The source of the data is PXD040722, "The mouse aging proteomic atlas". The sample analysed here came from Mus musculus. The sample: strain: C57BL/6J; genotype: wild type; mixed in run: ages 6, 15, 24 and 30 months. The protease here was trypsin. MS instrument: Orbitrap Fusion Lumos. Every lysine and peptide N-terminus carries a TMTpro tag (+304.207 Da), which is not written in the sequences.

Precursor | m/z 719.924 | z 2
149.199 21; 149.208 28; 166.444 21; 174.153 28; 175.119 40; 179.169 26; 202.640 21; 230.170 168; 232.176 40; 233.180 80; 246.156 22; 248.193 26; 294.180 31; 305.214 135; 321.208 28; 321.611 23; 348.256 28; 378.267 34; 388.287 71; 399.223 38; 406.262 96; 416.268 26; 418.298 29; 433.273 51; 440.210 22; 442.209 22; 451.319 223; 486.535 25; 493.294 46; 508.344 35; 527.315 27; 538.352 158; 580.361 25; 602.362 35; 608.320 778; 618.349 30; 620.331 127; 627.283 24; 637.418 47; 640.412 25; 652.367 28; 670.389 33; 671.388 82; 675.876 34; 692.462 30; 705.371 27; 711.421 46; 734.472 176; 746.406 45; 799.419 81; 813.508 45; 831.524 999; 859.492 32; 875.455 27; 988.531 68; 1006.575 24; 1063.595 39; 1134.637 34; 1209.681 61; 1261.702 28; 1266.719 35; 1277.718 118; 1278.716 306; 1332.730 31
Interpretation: TSDPPVSK
P(correct): 99%
Runners-up: -
Mods: only the fixed ones; Elemental formula: C51[13C]14H109N11[15N]4O20; Intensity explained: 56%; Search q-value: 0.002; Species: Mus musculus; Precursor neutral mass: 1437.833 Da; Stretches of unproven order: none
Marked peaks: 294.180 is internal PPV; 305.214 is cleaved tag; 378.267 is a1+; 406.262 is b1+; 416.268 is y5++; 451.319 is y1+; 493.294 is b2+; 538.352 is y2+; 608.320 is b3+; 637.418 is y3+; 705.371 is b4+; 734.472 is y4+; 813.508 is y5-H2O+; 831.524 is y5+; 988.531 is b7+